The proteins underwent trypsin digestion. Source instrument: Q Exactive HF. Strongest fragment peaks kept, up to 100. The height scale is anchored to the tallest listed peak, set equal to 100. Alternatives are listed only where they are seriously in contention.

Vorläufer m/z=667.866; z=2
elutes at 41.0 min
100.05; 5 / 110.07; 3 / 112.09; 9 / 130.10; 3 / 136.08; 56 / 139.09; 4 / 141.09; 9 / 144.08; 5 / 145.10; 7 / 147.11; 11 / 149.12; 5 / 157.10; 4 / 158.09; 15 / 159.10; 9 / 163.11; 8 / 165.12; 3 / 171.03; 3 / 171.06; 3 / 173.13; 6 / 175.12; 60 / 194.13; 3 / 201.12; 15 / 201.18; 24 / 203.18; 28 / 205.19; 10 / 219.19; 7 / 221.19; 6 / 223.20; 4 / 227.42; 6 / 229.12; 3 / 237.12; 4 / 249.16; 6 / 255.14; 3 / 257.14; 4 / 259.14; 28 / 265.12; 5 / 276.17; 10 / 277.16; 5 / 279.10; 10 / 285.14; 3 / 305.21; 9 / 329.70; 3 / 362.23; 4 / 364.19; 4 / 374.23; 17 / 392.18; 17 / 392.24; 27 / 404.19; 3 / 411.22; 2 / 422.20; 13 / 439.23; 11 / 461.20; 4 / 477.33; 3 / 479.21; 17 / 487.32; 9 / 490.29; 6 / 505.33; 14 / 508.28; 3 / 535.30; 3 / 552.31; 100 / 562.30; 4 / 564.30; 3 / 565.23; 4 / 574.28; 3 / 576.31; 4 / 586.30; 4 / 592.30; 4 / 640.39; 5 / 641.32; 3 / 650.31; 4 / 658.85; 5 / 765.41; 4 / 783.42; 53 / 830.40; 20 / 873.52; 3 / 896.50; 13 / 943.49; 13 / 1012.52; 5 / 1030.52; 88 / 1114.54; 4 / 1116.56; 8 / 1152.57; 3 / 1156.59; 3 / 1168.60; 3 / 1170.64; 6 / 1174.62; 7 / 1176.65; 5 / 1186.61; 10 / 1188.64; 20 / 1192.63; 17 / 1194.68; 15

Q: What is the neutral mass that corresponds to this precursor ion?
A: 1333.717 Da; that is (m/z − 1.00728) times 2.

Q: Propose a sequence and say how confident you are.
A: (itraq8)-SLYDLYTR
Estimated probability: 0.99
Next best: -

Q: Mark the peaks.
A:
- imm. R-17, 112.09
- imm. Y, 136.08
- y1-17, 158.09
- y1, 175.12
- internal-YT-28, 237.12
- internal-LY-28, 249.16
- y2-17, 259.14
- internal-YT, 265.12
- y2, 276.17
- internal-LY, 277.16
- internal-YD, 279.10
- internal-LYD, 392.18
- b1, 392.24
- y3-17, 422.20
- y3, 439.23
- a2, 477.33
- b2-18, 487.32
- b2, 505.33
- y4, 552.31
- a3, 640.39
- y5-17, 650.31
- prec-18^2, 658.85
- b4-18, 765.41
- b4, 783.42
- y6, 830.40
- b5, 896.50
- y7, 943.49

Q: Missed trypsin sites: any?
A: Missed cleavages: none.

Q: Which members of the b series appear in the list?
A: b1, b2, b4 and b5.